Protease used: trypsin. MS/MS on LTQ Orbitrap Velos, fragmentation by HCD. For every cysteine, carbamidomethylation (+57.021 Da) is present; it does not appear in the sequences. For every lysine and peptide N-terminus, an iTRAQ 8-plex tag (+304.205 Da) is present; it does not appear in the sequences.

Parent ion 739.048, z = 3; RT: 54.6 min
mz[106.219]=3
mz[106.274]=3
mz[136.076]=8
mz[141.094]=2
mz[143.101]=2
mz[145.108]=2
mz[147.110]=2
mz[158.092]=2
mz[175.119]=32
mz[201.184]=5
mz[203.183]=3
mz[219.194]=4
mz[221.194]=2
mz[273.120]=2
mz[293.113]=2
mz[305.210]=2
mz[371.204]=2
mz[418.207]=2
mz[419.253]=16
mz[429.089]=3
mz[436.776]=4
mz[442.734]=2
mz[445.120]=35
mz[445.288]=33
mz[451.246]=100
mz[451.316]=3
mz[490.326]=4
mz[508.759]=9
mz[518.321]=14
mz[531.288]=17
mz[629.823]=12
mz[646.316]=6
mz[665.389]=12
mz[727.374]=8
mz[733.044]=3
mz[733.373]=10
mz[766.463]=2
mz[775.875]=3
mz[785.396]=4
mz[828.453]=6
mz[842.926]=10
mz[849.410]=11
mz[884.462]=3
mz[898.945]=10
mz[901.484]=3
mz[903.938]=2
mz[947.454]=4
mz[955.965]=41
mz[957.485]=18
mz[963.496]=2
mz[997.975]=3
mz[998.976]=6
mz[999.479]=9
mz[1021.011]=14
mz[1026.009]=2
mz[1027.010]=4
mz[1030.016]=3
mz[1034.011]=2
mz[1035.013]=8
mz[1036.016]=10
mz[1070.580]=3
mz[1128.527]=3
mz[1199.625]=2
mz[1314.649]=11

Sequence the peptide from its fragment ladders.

The precursor has m/z 739.048 and charge 3+, which gives a neutral mass of 2214.122 Da.

y ions read from the C-terminal end; the starting point is water plus a proton (19.018):
y1 175.119: +156.101 = R
y3 418.207: +243.088 = possibly D + Q, or E + N, or G + W (order not shown)
y4 531.288: +113.081 = L/I
y5 646.316: +115.028 = D
y7 901.484: +255.168 = possibly R + V (order not shown)
Interval from the last y ion to the full peptide (MH+): 1313.65 = an unresolved gap

b ions read from the N-terminal end; the starting point is a proton (1.007):
b1 419.253: +418.246 = N with the terminal +304.21
b2 518.321: +99.068 = V
b3 665.389: +147.068 = F
b4 828.453: +163.064 = Y
b6 1070.580: +242.127 = possibly E + L/I (order not shown)
b7 1199.625: +129.045 = E
b8 1314.649: +115.024 = D

Partial sequence: NVFY<242.127>ED<255.168>DL<243.088>R. Read L as L or I.

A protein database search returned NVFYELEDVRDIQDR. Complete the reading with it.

EL weighs 242.127, for the gap of 242.127.
VR weighs 255.170, for the gap of 255.168.
QD weighs 243.086, for the gap of 243.088.
The whole peptide comes to 2214.122 Da, against 2214.122 measured.

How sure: 0.99
Fragment annotation:
- 136.076: Imm-Y
- 158.092: y1-17
- 175.119: y1
- 273.120: y2-17
- 293.113: int YE
- 305.210: cleaved tag
- 371.204: int DVR
- 418.207: y3
- 419.253: b1
- 442.734: y7-17^2+
- 451.246: y7^2+
- 490.326: a2
- 508.759: y8^2+
- 518.321: b2
- 531.288: y4
- 629.823: y10^2+
- 646.316: y5
- 665.389: b3
- 733.044: p-18^3+
- 733.373: p-17^3+
- 775.875: y12^2+
- 828.453: b4
- 842.926: b11^2+
- 849.410: y13^2+
- 884.462: y7-17
- 898.945: y14^2+
- 901.484: y7
- 963.496: b13^2+
- 999.479: y8-17
- 1021.011: b14^2+
- 1070.580: b6
- 1128.527: y9-17
- 1199.625: b7
- 1314.649: b8